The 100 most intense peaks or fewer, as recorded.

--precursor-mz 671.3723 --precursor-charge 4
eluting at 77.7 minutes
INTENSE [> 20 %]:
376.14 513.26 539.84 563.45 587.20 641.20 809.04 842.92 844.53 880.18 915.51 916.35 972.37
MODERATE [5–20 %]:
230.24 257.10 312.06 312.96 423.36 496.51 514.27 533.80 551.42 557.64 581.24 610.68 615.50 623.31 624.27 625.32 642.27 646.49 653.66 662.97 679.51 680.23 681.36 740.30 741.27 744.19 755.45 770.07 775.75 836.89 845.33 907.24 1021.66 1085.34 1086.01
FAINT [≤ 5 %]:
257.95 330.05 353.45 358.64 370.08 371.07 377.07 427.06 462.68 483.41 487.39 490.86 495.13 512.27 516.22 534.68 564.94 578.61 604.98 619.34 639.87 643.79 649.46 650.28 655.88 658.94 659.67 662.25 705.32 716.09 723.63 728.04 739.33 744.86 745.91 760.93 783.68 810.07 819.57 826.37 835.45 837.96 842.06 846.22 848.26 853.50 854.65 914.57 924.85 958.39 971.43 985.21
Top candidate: (+229.16)-K(+229.16)EEQQQEEEAAALVQHK(+229.16)
Chance of being right: 0.99
Modified residues: a TMT 6/10/11-plex tag on the N-terminus, a TMT 6/10/11-plex tag on K1 and a TMT 6/10/11-plex tag on K17; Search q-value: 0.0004; Protein match: WD repeat-containing protein 91 (Wdr91, Q7TMQ7); Position in protein: 211-227; Protein's organism: Mus musculus; Neutral mass: 2681.460 Da; Stretches of unproven order: E2-Q5
Peak identities: [(257.10, "y2²⁺"), (376.14, "y1"), (377.07, "y1 13C"), (495.13, "y2-H2O"), (513.26, "y2"), (514.27, "y2 13C"), (551.42, "b5²⁺"), (587.20, "b1"), (615.50, "b6²⁺"), (623.31, "y3-H2O"), (624.27, "y3-NH3"), (625.32, "y3-NH3 13C"), (641.20, "y3"), (642.27, "y3 13C"), (680.23, "b7²⁺"), (740.30, "y4"), (741.27, "y4 13C"), (809.04, "b9²⁺"), (844.53, "b10²⁺"), (853.50, "y5"), (854.65, "y5 13C"), (880.18, "b11²⁺"), (915.51, "b12²⁺"), (972.37, "b13²⁺"), (1021.66, "b14²⁺"), (1086.01, "b15²⁺")]

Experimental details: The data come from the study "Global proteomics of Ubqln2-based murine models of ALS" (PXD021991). Organisms in this study: Homo sapiens and Mus musculus. The protease here was trypsin. Fragmentation was done with CID. Low-resolution MS/MS; allow 0.5 m/z on fragment masses.